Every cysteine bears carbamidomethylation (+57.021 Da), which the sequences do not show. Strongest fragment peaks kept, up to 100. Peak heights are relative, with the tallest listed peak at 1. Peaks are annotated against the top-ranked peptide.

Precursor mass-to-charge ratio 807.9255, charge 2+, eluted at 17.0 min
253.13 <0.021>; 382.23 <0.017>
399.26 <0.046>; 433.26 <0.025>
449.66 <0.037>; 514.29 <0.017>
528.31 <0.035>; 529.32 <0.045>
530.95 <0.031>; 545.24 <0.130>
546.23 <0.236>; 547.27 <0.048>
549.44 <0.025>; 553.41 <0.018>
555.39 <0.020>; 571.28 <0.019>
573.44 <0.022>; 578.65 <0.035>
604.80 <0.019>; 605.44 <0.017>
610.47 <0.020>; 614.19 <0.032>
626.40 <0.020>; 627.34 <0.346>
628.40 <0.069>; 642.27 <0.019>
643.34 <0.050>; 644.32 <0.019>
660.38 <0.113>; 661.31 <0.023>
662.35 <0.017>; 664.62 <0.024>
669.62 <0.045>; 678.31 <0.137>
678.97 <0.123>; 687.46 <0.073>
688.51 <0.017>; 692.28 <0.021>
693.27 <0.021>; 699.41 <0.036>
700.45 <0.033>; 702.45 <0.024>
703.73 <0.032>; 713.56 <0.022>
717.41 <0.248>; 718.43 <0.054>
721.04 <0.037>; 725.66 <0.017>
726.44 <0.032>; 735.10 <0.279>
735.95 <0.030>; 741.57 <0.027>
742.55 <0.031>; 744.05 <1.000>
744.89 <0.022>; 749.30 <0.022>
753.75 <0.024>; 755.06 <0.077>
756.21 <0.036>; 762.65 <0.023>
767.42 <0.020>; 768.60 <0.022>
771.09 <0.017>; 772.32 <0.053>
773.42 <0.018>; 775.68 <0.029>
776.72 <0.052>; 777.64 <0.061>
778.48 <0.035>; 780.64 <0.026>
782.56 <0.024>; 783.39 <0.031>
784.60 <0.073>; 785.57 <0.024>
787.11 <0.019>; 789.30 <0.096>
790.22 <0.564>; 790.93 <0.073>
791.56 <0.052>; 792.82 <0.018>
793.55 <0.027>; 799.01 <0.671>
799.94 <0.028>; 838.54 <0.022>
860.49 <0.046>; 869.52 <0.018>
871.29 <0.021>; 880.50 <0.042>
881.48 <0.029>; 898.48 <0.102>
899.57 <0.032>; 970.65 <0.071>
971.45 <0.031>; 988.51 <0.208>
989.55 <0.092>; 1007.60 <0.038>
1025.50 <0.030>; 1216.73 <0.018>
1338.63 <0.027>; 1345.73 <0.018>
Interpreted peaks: 573.44: y5 | 660.38: y6 +S | 717.41: y7 +G | 988.51: y9 +RN[Deamidated] | 399.26: b3 +LRE | 627.34: b5 +LD | 783.39: b6 +R | 898.48: b7 +N[Deamidated] | 678.31: b12^2 | 735.10: b13^2 +I | 555.39: y5-H2O | 643.34: y6-NH3 | 699.41: y7-H2O | 253.13: b2-NH3 | 382.23: b3-NH3 | 880.50: b7-H2O | 1025.50: b9-NH3 | 1338.63: b12-NH3 | 799.01: parent-H2O^2 | 628.40: b5 M+1 | 644.32: y6-NH3 M+1 | 661.31: y6 M+1 | 718.43: y7 M+1 | 899.57: b7 M+1 | 989.55: y9 M+1
Call: LRELDRN[Deamidated]GSPSEIK, probability 0.90
PTMs: deamidation on N7
Calculated monoisotopic mass: 1613.8373 Da
Mass error: -0.5 ppm
Organism: Bacillus subtilis
Stretches of unproven order: L1-E3, L4-D5, P10-E12

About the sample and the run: Organism: Bacillus subtilis subsp. subtilis str. 168. Experimental condition: strain: 168 trp+; material: cells (intracellular proteins); extract: Lys-C digest; method: LTQ Orbitrap Elite, CID. Method used for fragmentation: CID. Fragment tolerance: 0.5 m/z.